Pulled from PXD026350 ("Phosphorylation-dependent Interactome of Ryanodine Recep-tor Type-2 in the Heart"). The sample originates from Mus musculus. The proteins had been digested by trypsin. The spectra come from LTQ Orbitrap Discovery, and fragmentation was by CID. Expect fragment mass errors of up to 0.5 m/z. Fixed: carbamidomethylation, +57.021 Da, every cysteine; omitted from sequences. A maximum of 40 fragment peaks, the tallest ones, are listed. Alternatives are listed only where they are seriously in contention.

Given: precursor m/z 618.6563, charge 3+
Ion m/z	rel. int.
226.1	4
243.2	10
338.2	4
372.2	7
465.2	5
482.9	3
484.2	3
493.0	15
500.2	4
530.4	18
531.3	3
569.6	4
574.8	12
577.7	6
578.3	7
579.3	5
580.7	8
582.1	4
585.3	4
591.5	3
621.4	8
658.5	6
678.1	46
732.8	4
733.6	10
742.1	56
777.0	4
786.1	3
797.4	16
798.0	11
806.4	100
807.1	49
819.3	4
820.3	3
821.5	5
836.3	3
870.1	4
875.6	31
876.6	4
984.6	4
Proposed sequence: NQEQLSAVYYKGQLGR
Reliability: 99%
Not ruled out: none
Modified residues: none
Molecular formula: C81H128N24O26
Precursor error: +2.1 ppm
Explained intensity: 64%
Annotated peaks: {"b(2)-NH3": 226.1, "b(2)": 243.2, "b(3)": 372.2, "y(8) 2+": 493.0, "b(4)": 500.2, "y(5)": 530.4, "y(5) iso1": 531.3, "y(15)-H2O 3+": 574.8, "y(15) 3+": 580.7, "y(11) 2+": 621.4, "y(6)": 658.5, "y(12) 2+": 678.1, "y(13) 2+": 742.1, "y(14)-H2O 2+": 797.4, "y(14) 2+": 806.4, "y(7)": 821.5, "y(8)": 984.6}